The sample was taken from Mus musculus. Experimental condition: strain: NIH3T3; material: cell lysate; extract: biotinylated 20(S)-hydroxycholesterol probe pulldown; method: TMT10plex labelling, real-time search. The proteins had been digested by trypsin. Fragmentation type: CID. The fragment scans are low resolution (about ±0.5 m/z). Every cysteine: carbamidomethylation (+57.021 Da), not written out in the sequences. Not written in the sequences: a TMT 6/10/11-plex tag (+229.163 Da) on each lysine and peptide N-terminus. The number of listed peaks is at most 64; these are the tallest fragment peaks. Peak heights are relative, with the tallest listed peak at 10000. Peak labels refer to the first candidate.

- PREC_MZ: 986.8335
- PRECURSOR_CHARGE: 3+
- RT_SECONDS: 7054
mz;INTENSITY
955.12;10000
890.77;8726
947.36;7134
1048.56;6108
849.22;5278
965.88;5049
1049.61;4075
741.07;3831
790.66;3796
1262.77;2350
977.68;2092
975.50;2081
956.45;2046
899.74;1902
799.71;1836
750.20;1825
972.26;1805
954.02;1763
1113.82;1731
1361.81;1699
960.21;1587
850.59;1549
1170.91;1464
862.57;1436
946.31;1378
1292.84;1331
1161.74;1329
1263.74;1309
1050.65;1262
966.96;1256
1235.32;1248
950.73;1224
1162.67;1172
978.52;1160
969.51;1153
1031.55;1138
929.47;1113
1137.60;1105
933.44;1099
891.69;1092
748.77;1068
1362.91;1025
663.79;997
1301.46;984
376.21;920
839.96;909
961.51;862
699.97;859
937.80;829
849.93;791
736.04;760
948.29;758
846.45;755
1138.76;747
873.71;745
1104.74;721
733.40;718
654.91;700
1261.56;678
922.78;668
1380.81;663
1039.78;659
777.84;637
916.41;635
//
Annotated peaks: 862.57 -> y5 | 1048.56 -> y7 | 1161.74 -> y8 | 1262.77 -> y9 | 1361.81 -> y10 | 929.47 -> y15(2+) | 1301.46 -> y21(2+) | 750.20 -> b11(2+) | 799.71 -> b12(2+) | 849.22 -> b13(2+) | 899.74 -> b14(2+) | 956.45 -> b15(2+) | 1113.82 -> b18(2+) | 1170.91 -> b19(2+) | 1235.32 -> b20(2+) | 1031.55 -> y7-NH3 | 969.51 -> b6-H2O | 1380.81 -> b10-NH3 | 741.07 -> b11-H2O(2+) | 790.66 -> b12-H2O(2+) | 890.77 -> b14-H2O(2+) | 947.36 -> b15-H2O(2+) | 1104.74 -> b18-H2O(2+) | 846.45 -> a5 | 977.68 -> y6 or y16-H2O(2+) | 1049.61 -> y7 M+1 | 1162.67 -> y8 M+1 | 1263.74 -> y9 M+1 | 1362.91 -> y10 M+1
Candidate: QVCQELDHSATVVTIADENENK
Reliability: secure, 99%
Modified residues: only the fixed ones
Explained intensity: 58%
Bonds covered: 11 of 21
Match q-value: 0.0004
Order taken from the database: V2-D7, H8-T11, A16-D17, N21-K22